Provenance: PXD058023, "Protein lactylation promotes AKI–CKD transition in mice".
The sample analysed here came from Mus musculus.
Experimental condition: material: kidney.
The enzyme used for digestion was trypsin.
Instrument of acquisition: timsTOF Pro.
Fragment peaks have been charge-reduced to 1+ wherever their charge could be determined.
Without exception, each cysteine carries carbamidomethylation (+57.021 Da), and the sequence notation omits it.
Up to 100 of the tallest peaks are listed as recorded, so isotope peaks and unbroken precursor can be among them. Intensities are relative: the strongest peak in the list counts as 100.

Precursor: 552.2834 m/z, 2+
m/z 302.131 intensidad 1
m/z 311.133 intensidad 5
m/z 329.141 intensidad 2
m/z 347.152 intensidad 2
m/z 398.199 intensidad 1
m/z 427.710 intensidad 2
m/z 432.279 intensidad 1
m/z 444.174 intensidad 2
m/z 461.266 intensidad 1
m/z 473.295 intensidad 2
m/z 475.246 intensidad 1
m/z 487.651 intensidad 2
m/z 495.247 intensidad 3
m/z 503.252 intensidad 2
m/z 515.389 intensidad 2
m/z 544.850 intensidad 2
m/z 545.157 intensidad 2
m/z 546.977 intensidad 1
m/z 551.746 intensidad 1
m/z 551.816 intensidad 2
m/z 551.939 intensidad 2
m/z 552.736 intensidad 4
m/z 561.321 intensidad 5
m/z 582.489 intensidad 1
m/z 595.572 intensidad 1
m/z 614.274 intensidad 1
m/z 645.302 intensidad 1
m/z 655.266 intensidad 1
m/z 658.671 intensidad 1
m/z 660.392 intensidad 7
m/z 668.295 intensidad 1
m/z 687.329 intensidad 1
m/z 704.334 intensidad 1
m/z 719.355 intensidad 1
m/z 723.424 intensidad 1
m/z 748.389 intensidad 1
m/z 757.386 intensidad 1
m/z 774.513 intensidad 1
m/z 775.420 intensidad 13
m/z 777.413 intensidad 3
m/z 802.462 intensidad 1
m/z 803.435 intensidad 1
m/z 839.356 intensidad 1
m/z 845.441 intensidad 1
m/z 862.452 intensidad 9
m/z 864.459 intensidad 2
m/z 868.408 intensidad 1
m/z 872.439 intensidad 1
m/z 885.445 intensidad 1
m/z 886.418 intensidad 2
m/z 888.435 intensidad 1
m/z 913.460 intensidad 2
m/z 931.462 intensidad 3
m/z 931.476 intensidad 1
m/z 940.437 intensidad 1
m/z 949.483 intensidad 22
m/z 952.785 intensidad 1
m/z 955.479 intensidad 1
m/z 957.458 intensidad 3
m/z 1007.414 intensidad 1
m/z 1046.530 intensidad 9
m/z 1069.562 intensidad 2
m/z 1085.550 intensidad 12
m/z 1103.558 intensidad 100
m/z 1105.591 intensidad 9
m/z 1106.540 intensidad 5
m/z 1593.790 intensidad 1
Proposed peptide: GPSSDVEK(+86.04)AK
Est. probability: 90%
Chemical formula: C46H78N12O19; Precursor mass error: +1.5 ppm; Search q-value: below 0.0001; Source protein: Vigilin (Hdlbp, Q8VDJ3); Protein positions: 704-713; Precursor neutral mass: 1102.552 Da; Residues whose order the peaks leave open: none
Labelled peaks: y3 +K(+86.04)AK 432.279, y4 +E 561.321, y5 +V 660.392, y6 +D 775.420, y7 +S 862.452, y8 +S 949.483, y8(2+) 475.246, y9 +P 1046.530, b4 329.141, b5 +D 444.174, b8 +VEK(+86.04) 886.418, b9 +A 957.458, y7-NH3 845.441, y8-H2O 931.476, b4-H2O 311.133, b8-H2O 868.408, b9-NH3 940.437, parent 1103.558